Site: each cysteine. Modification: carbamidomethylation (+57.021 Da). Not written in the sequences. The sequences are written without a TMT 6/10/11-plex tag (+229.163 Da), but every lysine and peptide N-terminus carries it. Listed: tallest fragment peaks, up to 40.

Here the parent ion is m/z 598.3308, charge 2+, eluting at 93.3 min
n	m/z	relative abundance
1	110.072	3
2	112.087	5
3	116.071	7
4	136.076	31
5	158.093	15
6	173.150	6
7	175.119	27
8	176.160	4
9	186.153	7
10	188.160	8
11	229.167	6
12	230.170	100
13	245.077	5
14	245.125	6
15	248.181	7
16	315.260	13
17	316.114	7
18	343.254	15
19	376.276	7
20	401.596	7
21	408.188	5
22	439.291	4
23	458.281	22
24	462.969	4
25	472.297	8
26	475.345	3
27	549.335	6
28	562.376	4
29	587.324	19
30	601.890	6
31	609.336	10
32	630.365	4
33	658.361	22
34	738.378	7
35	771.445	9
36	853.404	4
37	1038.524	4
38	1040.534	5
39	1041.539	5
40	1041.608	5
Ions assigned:
- Imm-R-17, 112.087
- Imm-Y, 136.076
- y1-17, 158.093
- y1, 175.119
- intact tag, 230.170
- internal DE, 245.077
- y2-17, 245.125
- a1, 315.260
- internal DEA, 316.114
- b1, 343.254
- y3-17, 408.188
- b2, 458.281
- b3, 587.324
- y5, 609.336
- a4, 630.365
- b4, 658.361
- y6, 738.378
- b5, 771.445
- y7, 853.404
Ranking: {"IDEALYSR": 0.99}
Mods: only the fixed ones
Chemical formula: C50[13C]4H87N12[15N]O17
Theoretical neutral mass: 1194.6447 Da
Mass error: +1.9 ppm
Intensity explained: 74%

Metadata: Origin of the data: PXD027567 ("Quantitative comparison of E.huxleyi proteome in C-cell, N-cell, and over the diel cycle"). Biological source: Emiliania huxleyi. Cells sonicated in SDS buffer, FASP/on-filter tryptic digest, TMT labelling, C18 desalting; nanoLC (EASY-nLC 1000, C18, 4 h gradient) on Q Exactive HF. Protease: trypsin. Mass spectrometer: Q Exactive HF. Fragmentation method: HCD.